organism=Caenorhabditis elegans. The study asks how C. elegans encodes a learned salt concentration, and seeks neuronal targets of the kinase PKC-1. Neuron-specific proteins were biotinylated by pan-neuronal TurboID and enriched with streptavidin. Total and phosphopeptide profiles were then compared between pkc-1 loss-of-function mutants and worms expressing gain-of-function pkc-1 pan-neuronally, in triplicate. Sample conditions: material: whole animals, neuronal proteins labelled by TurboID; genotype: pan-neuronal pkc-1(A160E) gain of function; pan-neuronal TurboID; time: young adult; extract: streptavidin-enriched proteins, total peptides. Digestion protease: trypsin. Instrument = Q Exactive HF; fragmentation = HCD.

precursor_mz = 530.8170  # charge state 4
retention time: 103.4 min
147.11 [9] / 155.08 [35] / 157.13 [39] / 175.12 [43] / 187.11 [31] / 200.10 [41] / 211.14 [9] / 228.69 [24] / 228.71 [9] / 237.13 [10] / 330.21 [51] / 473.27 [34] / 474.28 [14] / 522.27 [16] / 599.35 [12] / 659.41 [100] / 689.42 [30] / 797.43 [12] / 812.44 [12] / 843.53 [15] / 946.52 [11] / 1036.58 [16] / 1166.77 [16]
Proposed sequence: GAAIGNDGLGKPIIALPSISKK - 60%
Precursor neutral mass: 2119.239 Da
Ion assignments:
147.11 [9] y1 / 155.08 [35] unknown / 157.13 [39] unknown / 175.12 [43] unknown / 187.11 [31] unknown / 200.10 [41] b3 / 211.14 [9] unknown / 228.69 [24] unknown / 228.71 [9] unknown / 237.13 [10] unknown / 330.21 [51] y6++ / 473.27 [34] unknown / 474.28 [14] unknown / 522.27 [16] unknown / 599.35 [12] unknown / 659.41 [100] y6 / 689.42 [30] unknown / 797.43 [12] unknown / 812.44 [12] unknown / 843.53 [15] y8 / 946.52 [11] unknown / 1036.58 [16] unknown / 1166.77 [16] unknown